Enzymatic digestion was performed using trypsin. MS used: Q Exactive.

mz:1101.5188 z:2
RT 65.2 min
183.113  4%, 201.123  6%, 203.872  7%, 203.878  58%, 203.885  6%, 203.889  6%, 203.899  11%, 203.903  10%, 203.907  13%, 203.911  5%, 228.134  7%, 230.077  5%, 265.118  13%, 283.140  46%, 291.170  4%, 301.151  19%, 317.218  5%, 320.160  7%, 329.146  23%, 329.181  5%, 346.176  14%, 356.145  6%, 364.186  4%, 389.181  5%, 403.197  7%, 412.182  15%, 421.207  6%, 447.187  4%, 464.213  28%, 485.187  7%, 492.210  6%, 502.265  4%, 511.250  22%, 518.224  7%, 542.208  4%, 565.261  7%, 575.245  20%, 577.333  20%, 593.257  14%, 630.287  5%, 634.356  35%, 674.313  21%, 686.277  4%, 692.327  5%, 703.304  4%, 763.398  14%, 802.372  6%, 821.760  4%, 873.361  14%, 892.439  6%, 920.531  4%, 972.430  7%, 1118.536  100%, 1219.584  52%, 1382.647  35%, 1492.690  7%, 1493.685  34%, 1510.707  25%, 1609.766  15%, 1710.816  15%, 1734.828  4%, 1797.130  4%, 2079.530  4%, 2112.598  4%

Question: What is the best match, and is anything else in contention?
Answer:
#1 GDGVYTVQYTPEEEGPYAVK	0.99

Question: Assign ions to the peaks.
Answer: 183.11 -> TV-H2O internal, 201.12 -> TV internal, 228.13 -> VQ internal, 230.08 -> b3, 265.12 -> YT internal, 301.15 -> a4, 317.22 -> y3, 320.16 -> GVY internal, 329.15 -> b4, 329.18 -> TVQ internal, 346.18 -> VYT-H2O internal, 356.15 -> PEE internal, 364.19 -> VYT internal, 389.18 -> GPYA internal, 421.21 -> GVYT internal, 447.19 -> EGPY internal, 464.21 -> a5, 485.19 -> PEEE internal, 492.21 -> b5, 542.21 -> PEEEG internal, 565.26 -> a6, 575.25 -> b6-H2O, 577.33 -> y5, 593.26 -> b6, 634.36 -> y6, 674.31 -> b7-H2O, 692.33 -> b7, 763.40 -> y7, 802.37 -> b8-H2O, 892.44 -> y8, 1118.54 -> y10, 1219.58 -> y11, 1382.65 -> y12, 1492.69 -> y13-H2O, 1493.69 -> y13-NH3, 1510.71 -> y13, 1609.77 -> y14, 1710.82 -> y15

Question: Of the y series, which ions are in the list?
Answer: y3, y5, y6, y7, y8, y10, y11, y12, y13, y14 and y15.

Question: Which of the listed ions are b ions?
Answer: b3, b4, b5, b6 and b7.

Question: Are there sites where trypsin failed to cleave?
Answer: It has none.

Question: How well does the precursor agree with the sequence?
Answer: The expected m/z is 1101.5155, making the error +3.0 ppm.